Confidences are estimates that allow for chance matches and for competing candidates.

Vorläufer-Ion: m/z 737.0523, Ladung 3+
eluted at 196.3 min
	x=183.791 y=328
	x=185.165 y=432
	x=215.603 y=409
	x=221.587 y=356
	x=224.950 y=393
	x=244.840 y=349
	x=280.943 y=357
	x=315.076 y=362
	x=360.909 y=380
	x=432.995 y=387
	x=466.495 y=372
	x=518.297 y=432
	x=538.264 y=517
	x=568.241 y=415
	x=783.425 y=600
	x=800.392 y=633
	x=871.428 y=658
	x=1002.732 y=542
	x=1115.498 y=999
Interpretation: IVEAADAIVLVDEAYVEFSR (highly likely, 90%)
Chemical formula: C100H157N23O33 | Calculated mass: 2208.1314 Da | Matched intensity: 43% | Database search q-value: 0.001 | Taxon: Chlorobaculum tepidum | Stretches of unproven order: I1-I8, V9-V11, D12-E13, Y15-V16, E17-R20
Fragment assignments: 185.165 = a2 | 538.264 = y4 | 783.425 = b8 | 800.392 = y6 | 871.428 = y7 | 1115.498 = y9

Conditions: The biological source of the sample is Chlorobaculum tepidum TLS. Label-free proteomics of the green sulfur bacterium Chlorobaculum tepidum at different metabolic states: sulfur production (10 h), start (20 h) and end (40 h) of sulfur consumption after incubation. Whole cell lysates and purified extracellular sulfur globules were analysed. Experimental condition: material: whole cell lysate; time: 20 hours post incubation. Cleavage enzyme: trypsin. Peptide fragmentation: HCD.